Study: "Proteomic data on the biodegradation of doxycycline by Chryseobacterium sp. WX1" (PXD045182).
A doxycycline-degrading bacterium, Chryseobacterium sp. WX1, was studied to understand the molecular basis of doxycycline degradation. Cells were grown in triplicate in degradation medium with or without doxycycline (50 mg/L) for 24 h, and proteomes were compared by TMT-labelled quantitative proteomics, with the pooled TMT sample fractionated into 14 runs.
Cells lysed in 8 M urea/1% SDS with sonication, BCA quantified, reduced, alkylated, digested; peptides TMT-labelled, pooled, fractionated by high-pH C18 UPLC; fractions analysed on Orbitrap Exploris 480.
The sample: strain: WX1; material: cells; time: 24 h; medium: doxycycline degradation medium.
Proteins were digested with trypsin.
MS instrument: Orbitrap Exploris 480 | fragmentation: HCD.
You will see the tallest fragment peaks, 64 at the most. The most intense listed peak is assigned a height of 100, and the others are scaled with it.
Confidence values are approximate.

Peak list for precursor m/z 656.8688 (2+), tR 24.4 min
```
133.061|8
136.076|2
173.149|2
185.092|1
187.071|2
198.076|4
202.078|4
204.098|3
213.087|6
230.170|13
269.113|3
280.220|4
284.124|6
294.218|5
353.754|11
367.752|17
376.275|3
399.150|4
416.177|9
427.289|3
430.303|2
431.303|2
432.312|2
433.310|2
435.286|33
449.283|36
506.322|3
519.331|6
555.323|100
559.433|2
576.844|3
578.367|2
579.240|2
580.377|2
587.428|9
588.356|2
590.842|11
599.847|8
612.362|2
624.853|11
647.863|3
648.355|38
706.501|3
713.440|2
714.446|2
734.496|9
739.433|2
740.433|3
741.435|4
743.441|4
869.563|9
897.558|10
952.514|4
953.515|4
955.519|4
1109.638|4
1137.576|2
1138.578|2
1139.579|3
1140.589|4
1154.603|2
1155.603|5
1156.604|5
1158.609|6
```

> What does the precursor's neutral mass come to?
1311.723 Da = 2 × (m/z − 1.00728).

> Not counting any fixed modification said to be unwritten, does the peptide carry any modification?
Yes, this peptide carries a TMT 6/10/11-plex tag on the N-terminus and a TMT 6/10/11-plex tag on K1.

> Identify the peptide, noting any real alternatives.
(tmt)-K(tmt)FYPDAN
Confidence: 0.90

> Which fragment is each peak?
y1 = 133.061, immonium Y = 136.076, int(PD-CO) = 185.092, y2-NH3 = 187.071, y2 = 204.098, int(PD) = 213.087, whole tag = 230.170, int(PDA) = 284.124, y4-NH3 = 399.150, y4 = 416.177, b5++ = 555.323, a1 = 559.433, y5 = 579.240, b1 = 587.428, b6++ = 590.842, parent-H2O++ = 647.863, parent-NH3++ = 648.355, a2 = 706.501, b2 = 734.496, a3 = 869.563, b3 = 897.558, b5 = 1109.638

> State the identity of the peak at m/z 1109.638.
What appears at m/z 1109.638 is b5, namely the first 5 residues (KFYPD), charge 1+.

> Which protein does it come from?
Dipeptidyl-peptidase (AOB46_08840, A0A0N0IWX9, Chryseobacterium indologenes), residues 553 to 559 (not unique: other genes encoding it, 5).